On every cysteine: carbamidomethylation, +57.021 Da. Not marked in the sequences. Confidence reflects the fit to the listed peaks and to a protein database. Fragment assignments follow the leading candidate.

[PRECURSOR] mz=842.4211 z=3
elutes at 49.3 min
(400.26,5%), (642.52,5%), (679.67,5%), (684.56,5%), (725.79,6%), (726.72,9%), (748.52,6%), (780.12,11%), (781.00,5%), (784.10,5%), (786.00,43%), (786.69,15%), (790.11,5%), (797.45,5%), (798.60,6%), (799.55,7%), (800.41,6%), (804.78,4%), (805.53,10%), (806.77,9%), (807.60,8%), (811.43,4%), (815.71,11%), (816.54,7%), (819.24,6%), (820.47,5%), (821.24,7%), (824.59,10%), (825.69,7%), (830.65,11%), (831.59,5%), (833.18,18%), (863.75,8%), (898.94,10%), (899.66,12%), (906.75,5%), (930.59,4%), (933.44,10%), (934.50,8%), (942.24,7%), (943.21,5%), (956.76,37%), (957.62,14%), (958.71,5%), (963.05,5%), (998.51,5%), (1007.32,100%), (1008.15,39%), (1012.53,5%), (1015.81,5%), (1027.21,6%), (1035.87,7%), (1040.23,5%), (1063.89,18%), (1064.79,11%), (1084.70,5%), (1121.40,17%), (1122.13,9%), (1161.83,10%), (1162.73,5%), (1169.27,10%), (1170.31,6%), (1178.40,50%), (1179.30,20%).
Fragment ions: b4 = 400.26, y6 = 642.52, y21+++ = 786.00, y7 = 805.53, y16++ = 898.94, y8 = 933.44, y17++ = 956.76, y18++ = 1007.32, y19++ = 1063.89, y20++ = 1121.40, b21++ = 1161.83, y21-H2O++ = 1169.27, y21++ = 1178.40
Possible peptides: {"AVNDLTDANMLAHLLQYDSVHGK": 0.99}
Mods: none; Chemical formula: C109H173N31O36S; Calculated mass: 2524.2380 Da; Mass error: +1.4 ppm; Share of listed intensity explained: 44%; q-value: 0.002; Protein match: Glyceraldehyde-3-phosphate dehydrogenase 1 (gapA, P09124); Residues: 31-53; Precursor neutral mass: 2524.241 Da

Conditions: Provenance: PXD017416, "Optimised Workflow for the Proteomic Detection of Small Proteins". The sample analysed here came from Bacillus subtilis subsp. subtilis str. 168. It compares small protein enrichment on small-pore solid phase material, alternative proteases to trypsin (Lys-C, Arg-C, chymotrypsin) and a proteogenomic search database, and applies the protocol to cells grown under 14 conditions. Experimental condition: strain: 168 trp+; material: cells (intracellular proteins); extract: Lys-C digest; method: LTQ Orbitrap Elite, CID. Proteins were proteolysed with trypsin. The method of fragmentation was CID. MS2 resolution: low (0.5 m/z tolerance).